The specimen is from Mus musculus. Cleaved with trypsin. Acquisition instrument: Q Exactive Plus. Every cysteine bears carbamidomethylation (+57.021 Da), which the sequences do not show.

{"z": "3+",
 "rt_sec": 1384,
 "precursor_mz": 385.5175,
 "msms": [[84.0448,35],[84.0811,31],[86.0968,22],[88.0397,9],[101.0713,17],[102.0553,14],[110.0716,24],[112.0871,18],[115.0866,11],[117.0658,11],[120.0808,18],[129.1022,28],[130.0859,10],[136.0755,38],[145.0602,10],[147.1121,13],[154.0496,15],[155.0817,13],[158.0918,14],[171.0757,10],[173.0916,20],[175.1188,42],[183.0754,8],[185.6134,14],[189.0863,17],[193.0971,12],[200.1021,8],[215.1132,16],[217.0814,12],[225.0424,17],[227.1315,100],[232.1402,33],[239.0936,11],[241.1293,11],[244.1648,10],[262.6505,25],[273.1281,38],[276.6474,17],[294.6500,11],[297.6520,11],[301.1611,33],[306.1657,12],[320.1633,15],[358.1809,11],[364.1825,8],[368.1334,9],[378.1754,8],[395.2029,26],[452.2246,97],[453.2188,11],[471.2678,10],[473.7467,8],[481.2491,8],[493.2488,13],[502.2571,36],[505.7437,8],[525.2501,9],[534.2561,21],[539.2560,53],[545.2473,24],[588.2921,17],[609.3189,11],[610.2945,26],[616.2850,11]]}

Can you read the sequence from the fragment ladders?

From precursor m/z 385.5175 and charge 3+, the neutral mass comes to 1153.531 Da.

y ladder from the C-terminus, baseline water + proton = 19.018:
y1 175.1188: +156.1010 = R
y2 232.1402: +57.0214 = G
y3 395.2029: +163.0627 = Y
y4 452.2246: +57.0217 = G
y5 539.2560: +87.0314 = S
y6 610.2945: +71.0385 = A
The gap from the last y ion to the whole peptide (MH+) is 544.24, which corresponds to an unresolved gap

b ions: N-terminus first, starting mass one proton (1.007):
b2 145.0602: +144.0529 = tentatively G + S, order unknown
b3 301.1611: +156.1009 = R
b5 545.2473: +244.0862 = tentatively D + E, or M(+15.99) + P, order unknown
b6 616.2850: +71.0377 = A

From these steps alone: (144.0529 Da)R(244.0862 Da)ASGYGR.

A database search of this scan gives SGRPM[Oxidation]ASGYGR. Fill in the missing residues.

SG accounts for the 144.0529 gap (calc. 144.053).
PM[Oxidation] accounts for the 244.0862 gap (calc. 244.088).
Total: 1153.530 Da calculated, 1153.531 Da from the precursor.

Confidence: 99%
Explained peaks: 175.1188 -> y1, 232.1402 -> y2, 395.2029 -> y3, 452.2246 -> y4, 539.2560 -> y5, 610.2945 -> y6, 505.7437 -> y9++, 534.2561 -> y10++, 145.0602 -> b2, 301.1611 -> b3, 545.2473 -> b5, 273.1281 -> b5++, 616.2850 -> b6, 158.0918 -> y1-NH3, 215.1132 -> y2-NH3, 378.1754 -> y3-NH3, 473.7467 -> y9-CH4SO++, 502.2571 -> y10-CH4SO++, 525.2501 -> y10-H2O++, 481.2491 -> b5-CH4SO, 117.0658 -> a2, 588.2921 -> a6, 364.1825 -> precursor-CH4SO+++, 112.0871 -> immonium R-NH3, 136.0755 -> immonium Y